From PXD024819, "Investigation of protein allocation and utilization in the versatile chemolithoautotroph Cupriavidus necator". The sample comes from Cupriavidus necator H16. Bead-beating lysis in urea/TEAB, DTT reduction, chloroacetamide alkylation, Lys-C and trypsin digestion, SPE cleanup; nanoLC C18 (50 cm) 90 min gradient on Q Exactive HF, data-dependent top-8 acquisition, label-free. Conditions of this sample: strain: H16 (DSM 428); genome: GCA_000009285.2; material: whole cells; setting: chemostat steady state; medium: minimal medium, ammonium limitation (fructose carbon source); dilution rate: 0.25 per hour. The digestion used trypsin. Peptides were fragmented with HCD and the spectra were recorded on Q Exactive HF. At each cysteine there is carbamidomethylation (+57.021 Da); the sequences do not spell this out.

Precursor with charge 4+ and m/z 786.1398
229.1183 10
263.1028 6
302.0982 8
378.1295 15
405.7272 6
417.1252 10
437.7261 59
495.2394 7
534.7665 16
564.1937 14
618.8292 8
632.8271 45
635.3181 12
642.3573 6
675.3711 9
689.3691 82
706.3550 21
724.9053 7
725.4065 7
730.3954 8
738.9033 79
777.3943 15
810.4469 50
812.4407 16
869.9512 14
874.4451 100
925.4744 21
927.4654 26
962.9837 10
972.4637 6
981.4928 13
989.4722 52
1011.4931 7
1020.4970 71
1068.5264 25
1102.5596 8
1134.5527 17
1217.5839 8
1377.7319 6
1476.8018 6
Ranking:
1. RVTMELGGHSPVLVFDDADIDPAAEM(ox)LAR [99%]
Error: +1.0 ppm
Bond coverage: 16 of 28
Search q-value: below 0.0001
Organism: Cupriavidus necator
Measured neutral mass: 3140.530 Da
Stretches of unproven order: R1-L6, G7-H9, P11-V12, E25-R29
Ion assignments: [(229.1183, "int DI"), (263.1028, "int FD"), (302.0982, "int DDA"), (378.1295, "int FDD"), (405.7272, "y8-CH4SO++"), (417.1252, "int DDAD"), (437.7261, "y8++"), (495.2394, "y9++"), (534.7665, "b10++"), (632.8271, "b12++"), (635.3181, "y5"), (642.3573, "y6-CH4SO"), (689.3691, "b13++"), (706.3550, "y6"), (730.3954, "b6"), (738.9033, "b14++"), (777.3943, "y7"), (810.4469, "y8-CH4SO"), (812.4407, "b15++"), (869.9512, "b16++"), (874.4451, "y8"), (925.4744, "y9-CH4SO"), (927.4654, "b17++"), (962.9837, "b18++"), (981.4928, "b9"), (989.4722, "y9"), (1011.4931, "b19-H2O++"), (1020.4970, "b19++"), (1068.5264, "b10"), (1102.5596, "y10"), (1134.5527, "b21++"), (1217.5839, "y11"), (1377.7319, "b13"), (1476.8018, "b14")]